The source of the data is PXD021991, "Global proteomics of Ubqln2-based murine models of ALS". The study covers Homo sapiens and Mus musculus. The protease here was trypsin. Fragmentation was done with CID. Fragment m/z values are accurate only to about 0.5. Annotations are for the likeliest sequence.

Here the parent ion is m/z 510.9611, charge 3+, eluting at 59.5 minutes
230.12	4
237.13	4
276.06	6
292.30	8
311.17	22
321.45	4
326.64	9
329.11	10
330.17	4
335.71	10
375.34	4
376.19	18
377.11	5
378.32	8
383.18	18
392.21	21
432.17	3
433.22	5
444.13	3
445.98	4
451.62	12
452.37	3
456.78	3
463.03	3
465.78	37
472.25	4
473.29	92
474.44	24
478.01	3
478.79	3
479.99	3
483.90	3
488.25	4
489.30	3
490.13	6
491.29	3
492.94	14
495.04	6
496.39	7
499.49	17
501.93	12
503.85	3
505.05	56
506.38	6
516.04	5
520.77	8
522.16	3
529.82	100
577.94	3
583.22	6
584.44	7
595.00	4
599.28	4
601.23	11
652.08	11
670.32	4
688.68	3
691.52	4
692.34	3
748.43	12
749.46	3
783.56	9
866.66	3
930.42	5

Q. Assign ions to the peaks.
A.
- 376.19: y1+ +K(tmt)
- 473.29: y2+ +P
- 601.23: y3+ +Q
- 748.43: y4+ +F
- 583.22: b3+ +(tmt)-SEH
- 670.32: b4+ +S
- 335.71: b4++
- 392.21: b5++ +L
- 930.42: b6+ +F
- 465.78: b6++
- 529.82: b7++ +Q
- 326.64: b4-H2O++
- 383.18: b5-H2O++
- 520.77: b7-H2O++
- 505.05: precursor-H2O+++
- 377.11: y1+ 13C
- 474.44: y2+ 13C
- 749.46: y4+ 13C

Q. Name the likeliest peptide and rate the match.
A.
1) (tmt)-SEHSLFQPK(tmt) [secure, 99%]

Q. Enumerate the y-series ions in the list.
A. y1, y2, y3 and y4.

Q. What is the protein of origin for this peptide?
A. Neuron navigator 1 (Nav1, Q8CH77, Mus musculus), residues 145 to 153.